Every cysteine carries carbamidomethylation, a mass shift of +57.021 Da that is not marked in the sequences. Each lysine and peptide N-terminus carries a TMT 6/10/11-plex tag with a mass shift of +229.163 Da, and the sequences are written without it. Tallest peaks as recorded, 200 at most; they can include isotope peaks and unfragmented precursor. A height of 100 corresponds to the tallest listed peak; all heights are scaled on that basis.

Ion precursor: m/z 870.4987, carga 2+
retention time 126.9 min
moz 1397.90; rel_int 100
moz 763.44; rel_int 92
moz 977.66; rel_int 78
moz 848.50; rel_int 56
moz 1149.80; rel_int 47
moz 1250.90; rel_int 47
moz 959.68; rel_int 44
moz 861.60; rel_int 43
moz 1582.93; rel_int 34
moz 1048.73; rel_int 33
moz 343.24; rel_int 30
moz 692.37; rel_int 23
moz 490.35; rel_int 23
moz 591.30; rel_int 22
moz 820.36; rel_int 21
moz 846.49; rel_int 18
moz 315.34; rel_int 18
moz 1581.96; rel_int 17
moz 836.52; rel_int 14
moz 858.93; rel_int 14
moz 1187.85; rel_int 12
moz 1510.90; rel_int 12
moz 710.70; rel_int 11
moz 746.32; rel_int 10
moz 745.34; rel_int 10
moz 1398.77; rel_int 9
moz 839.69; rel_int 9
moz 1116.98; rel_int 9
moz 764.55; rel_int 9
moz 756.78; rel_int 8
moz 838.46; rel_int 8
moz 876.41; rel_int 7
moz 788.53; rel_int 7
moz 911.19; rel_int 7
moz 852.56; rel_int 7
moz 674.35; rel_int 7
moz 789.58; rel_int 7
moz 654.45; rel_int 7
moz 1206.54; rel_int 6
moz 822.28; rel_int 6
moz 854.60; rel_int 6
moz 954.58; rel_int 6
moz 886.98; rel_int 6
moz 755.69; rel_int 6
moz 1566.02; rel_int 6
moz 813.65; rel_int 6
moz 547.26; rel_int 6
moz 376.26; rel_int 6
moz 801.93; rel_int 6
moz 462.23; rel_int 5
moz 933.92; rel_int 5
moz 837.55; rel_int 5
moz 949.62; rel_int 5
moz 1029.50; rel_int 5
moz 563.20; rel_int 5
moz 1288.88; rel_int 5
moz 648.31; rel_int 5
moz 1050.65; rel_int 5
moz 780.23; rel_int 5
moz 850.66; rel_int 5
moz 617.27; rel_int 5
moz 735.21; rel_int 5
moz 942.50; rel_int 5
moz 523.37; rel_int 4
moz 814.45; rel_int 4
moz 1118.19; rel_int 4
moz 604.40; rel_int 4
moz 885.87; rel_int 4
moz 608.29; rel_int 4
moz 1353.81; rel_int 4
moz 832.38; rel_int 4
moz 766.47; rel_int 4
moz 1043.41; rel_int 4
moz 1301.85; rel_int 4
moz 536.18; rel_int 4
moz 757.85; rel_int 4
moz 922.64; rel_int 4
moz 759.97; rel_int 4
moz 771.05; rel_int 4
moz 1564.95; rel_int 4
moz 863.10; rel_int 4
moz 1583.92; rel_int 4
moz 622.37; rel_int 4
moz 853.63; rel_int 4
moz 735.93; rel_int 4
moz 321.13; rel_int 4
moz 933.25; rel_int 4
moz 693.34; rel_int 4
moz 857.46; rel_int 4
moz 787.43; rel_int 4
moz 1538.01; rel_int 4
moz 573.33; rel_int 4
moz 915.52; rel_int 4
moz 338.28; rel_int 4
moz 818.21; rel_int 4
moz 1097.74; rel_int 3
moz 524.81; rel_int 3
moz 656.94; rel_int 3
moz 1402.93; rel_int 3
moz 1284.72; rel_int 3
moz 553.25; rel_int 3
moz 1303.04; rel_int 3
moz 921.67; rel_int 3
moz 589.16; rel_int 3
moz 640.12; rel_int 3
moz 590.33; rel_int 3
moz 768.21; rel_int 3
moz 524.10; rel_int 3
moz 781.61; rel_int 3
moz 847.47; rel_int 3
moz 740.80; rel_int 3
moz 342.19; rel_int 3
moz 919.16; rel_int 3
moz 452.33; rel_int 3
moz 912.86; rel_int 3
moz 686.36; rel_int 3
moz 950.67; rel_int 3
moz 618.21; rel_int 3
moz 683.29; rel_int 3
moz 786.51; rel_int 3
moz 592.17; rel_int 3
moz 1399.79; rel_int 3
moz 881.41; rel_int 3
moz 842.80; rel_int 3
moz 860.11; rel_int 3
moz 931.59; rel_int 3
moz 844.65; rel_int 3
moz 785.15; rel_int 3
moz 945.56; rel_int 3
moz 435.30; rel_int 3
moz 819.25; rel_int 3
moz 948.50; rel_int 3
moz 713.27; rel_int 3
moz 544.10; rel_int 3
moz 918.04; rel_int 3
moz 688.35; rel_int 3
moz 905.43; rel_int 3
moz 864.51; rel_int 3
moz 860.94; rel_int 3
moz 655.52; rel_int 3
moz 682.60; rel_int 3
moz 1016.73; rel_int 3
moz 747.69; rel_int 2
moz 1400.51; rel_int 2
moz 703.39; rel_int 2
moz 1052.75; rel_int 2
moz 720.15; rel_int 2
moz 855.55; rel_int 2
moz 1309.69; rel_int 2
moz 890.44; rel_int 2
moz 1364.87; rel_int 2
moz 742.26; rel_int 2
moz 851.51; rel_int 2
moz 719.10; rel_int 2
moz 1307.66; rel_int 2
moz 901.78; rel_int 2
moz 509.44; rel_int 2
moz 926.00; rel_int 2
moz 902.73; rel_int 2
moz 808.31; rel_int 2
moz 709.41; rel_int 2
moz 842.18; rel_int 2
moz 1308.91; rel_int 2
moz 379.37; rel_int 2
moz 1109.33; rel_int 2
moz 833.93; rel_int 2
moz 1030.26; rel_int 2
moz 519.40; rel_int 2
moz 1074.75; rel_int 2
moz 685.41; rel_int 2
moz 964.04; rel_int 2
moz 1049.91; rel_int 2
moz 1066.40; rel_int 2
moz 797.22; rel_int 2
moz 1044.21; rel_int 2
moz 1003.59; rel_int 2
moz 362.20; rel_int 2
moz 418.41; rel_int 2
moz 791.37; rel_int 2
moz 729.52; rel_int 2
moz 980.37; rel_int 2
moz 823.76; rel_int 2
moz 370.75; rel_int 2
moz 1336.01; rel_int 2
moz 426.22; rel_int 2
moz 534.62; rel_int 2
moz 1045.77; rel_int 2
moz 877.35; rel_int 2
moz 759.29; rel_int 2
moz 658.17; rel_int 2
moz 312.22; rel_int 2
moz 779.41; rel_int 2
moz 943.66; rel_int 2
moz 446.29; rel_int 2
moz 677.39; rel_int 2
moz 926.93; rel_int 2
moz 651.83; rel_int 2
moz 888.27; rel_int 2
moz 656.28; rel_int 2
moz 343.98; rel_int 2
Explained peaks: 338.28: y2 +YR, 452.33: y3 +N, 553.25: y4 +T, 1048.73: y9, 1149.80: y10 +T, 1250.90: y11 +T, 1397.90: y12 +F, 343.24: b1 +I, 490.35: b2 +F, 591.30: b3 +T, 692.37: b4 +T, 864.51: b6 +AT, 1074.75: b8 +LP, 1187.85: b9 +I, 1288.88: b10 +T, 1402.93: b11 +N, 1566.02: b12 +Y, 846.49: b6-18, 959.68: b7-18, 315.34: a1, 836.52: a6, 745.34: b5-18 or y6-18, 763.44: y6 or b5, 977.66: y8 or b7, 861.60: parent-18^2, 592.17: b3 13C, 693.34: b4 13C, 847.47: b6-18 13C, 1049.91: y9 13C, 1398.77: y12 13C
Putative peptide: IFTTATLPITNYR
Match probability: 99%
Modified residues: only the fixed ones | Calculated monoisotopic mass: 1738.9821 Da | Precursor error: +0.5 ppm | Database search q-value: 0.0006 | Species: Paratrimastix pyriformis | Termini: one end was not made by the enzyme

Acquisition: Taxon: Paratrimastix pyriformis. Experimental condition: material: cells; tmt channels: differential centrifugation subcellular fractions (LOPIT). Protein digestion was performed with trypsin. Fragmentation: CID; instrument: Orbitrap Fusion. Fragment tolerance: 0.5 m/z.